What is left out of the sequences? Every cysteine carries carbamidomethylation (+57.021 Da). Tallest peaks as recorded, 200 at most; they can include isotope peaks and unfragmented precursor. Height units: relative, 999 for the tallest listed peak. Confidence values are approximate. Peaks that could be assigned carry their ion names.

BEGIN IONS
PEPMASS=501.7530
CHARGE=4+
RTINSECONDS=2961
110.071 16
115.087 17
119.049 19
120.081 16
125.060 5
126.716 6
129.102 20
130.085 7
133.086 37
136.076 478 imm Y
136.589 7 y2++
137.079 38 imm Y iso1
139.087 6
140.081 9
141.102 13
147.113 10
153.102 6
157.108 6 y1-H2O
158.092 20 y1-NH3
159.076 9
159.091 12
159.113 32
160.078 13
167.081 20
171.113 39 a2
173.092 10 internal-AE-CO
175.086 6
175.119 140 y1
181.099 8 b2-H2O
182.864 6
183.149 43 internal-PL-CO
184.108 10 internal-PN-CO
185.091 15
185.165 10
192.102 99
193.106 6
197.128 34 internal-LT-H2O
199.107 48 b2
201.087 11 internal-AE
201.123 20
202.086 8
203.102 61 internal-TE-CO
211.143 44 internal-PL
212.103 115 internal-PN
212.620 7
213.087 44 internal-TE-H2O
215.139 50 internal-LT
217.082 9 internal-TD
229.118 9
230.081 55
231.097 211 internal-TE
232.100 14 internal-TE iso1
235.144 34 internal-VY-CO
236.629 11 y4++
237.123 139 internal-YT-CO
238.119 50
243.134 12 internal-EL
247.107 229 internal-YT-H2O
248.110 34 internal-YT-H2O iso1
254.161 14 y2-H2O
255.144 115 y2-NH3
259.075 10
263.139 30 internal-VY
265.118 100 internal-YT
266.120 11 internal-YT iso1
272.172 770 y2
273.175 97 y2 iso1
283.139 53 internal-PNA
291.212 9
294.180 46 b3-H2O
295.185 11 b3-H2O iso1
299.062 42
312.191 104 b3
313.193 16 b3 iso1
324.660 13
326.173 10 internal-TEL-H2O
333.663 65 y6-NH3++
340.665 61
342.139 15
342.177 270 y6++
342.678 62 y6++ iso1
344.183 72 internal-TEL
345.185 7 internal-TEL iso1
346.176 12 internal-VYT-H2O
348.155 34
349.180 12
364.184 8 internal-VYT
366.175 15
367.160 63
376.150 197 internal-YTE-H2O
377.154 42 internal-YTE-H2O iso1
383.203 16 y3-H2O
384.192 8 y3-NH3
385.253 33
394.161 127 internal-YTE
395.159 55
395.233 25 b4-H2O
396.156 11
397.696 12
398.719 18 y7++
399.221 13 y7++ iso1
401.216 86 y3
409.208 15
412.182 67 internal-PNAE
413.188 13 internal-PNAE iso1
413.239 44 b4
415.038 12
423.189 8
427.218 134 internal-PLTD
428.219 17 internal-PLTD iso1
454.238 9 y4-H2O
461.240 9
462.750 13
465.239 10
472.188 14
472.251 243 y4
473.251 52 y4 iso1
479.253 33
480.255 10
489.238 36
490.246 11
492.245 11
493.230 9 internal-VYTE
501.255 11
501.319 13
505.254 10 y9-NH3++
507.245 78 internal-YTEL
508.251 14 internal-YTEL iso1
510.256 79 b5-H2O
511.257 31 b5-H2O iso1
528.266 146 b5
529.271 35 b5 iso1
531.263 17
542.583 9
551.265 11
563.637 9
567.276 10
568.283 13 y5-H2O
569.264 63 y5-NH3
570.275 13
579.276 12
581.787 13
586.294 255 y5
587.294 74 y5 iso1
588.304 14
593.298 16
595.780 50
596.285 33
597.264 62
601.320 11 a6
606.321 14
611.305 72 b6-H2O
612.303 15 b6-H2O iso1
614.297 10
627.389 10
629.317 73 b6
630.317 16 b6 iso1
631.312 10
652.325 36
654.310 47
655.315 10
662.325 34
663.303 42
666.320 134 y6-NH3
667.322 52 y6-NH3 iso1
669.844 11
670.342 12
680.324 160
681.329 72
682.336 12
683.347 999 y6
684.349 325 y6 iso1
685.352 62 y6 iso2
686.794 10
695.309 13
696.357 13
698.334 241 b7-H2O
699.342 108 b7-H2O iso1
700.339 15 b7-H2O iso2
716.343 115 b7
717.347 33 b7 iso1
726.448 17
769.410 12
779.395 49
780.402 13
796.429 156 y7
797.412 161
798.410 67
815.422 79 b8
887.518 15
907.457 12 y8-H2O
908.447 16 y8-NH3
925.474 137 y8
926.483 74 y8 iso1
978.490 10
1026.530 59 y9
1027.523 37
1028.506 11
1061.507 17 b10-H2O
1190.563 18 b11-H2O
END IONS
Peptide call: TPLTDTSVYTELPNAEPR (0.99)
Elemental formula: C87H138N22O32; Precursor error: -0.9 ppm; Share of listed intensity explained: 79%; Protein: Killer cell immunoglobulin-like receptor 3DL2 (KIR3DL2, P43630); Residues whose order the peaks leave open: T1-P2

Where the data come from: The sample comes from Homo sapiens. Cleavage enzyme: trypsin. Method used for fragmentation: HCD.